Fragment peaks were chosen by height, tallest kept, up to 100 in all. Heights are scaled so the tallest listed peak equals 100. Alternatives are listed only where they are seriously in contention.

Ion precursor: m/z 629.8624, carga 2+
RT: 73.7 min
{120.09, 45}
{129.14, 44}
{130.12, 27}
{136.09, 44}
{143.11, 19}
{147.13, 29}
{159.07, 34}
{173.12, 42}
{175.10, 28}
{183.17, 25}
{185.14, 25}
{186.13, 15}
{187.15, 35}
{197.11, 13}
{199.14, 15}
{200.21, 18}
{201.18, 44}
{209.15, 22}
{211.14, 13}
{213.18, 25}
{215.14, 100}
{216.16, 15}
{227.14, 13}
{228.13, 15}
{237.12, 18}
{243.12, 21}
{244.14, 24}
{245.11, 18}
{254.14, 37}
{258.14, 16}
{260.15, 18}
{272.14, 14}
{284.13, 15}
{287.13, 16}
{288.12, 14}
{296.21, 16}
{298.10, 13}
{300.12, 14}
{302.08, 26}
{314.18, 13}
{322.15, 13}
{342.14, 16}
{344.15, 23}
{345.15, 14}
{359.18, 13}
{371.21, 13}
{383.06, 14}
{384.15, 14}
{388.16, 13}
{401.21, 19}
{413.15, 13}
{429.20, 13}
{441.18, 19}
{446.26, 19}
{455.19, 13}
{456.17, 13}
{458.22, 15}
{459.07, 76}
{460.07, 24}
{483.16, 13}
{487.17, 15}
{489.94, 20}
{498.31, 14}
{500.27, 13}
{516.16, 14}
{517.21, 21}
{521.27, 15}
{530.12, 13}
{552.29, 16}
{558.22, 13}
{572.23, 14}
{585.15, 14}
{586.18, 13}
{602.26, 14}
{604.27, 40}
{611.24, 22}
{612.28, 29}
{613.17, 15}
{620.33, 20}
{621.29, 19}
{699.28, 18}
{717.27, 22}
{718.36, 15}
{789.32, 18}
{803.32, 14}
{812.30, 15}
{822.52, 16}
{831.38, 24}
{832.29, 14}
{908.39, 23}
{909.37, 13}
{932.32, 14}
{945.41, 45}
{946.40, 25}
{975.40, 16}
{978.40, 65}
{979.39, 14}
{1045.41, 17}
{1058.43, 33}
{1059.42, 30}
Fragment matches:
* 129.14 = y1-H2O
* 147.13 = y1
* 159.07 = imm W
* 173.12 = a2
* 183.17 = b2-H2O
* 201.18 = b2
* 243.12 = y2-NH3
* 260.15 = y2
* 296.21 = b3-H2O
* 314.18 = b3
* 429.20 = y3-NH3
* 446.26 = y3
* 517.21 = y4
* 604.27 = y5
* 717.27 = y6
* 831.38 = y7
* 832.29 = y7 isotope
* 945.41 = y8
* 946.40 = y8 isotope
* 1058.43 = y9
Likeliest peptide: VTLNNISAWIK
Est. probability: 99%
Close rivals: none
Modifications: none
Cleavages seen: 9 of 10
Taxon: Exaiptasia diaphana
Observed mass: 1257.710 Da
Residues the ladder does not order: V1-T2

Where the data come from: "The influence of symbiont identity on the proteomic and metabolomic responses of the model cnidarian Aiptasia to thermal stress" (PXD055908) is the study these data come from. Taxon: Exaiptasia diaphana. Digestion: trypsin. Measured on Orbitrap Fusion Lumos (HCD). Fragment m/z values are accurate only to about 0.5.